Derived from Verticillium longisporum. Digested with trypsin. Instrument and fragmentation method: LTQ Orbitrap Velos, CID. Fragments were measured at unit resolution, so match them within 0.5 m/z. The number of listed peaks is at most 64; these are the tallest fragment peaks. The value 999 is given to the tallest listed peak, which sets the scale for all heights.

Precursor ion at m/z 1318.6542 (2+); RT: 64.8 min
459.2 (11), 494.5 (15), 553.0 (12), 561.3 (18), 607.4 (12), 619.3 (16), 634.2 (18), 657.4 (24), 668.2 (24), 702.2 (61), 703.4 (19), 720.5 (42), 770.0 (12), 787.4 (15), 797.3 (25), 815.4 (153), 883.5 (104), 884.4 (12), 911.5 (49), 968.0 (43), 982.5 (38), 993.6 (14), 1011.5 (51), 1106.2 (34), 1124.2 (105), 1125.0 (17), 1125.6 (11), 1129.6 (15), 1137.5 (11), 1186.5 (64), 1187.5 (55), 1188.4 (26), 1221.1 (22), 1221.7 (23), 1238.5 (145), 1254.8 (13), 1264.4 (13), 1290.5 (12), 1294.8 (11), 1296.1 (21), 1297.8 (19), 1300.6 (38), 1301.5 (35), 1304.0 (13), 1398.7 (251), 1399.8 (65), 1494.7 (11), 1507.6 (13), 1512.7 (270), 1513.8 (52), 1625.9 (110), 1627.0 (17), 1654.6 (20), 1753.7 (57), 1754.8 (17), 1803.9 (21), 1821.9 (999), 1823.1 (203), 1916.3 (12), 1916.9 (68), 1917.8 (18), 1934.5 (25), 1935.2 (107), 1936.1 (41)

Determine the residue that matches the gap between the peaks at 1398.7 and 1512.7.
Gap of 114.0 observed, consistent with residue mass 114.0 for asparagine (N).

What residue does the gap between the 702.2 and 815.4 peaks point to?
The gap equals 113.2 and corresponds to leucine or isoleucine (L/I), which has a residue mass of 113.1.

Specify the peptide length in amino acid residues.
It contains 22 residues.

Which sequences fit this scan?
FDYYIIPVLNPDGFVYTQTTNR 99%

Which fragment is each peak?
619.3 = y5, 702.2 = b5, 720.5 = y6, 797.3 = b6-H2O, 815.4 = b6, 883.5 = y7, 911.5 = y16++, 968.0 = y17++, 982.5 = y8, 1011.5 = b8, 1106.2 = y19++, 1124.2 = b9 or b19++, 1186.5 = y10, 1221.7 = b10-NH3, 1238.5 = b10, 1398.7 = y12, 1399.8 = y12 iso1, 1512.7 = y13, 1513.8 = y13 iso1, 1625.9 = y14, 1627.0 = y14 iso1, 1753.7 = b15, 1754.8 = b15 iso1, 1803.9 = y16-H2O, 1821.9 = y16, 1823.1 = y16 iso1, 1935.2 = y17, 1936.1 = y17 iso1

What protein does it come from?
Peptidase M14 domain-containing protein (BN1723_004128, A0A0G4MMB8), residues 208 to 229 (other genes whose proteins hold it: 4).

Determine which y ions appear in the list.
y5, y6, y7, y8, y10, y12, y13, y14, y16, y17 and y19.

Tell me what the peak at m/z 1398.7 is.
m/z 1398.7, ion y12, the last 12 residues (PDGFVYTQTTNR), charge 1+.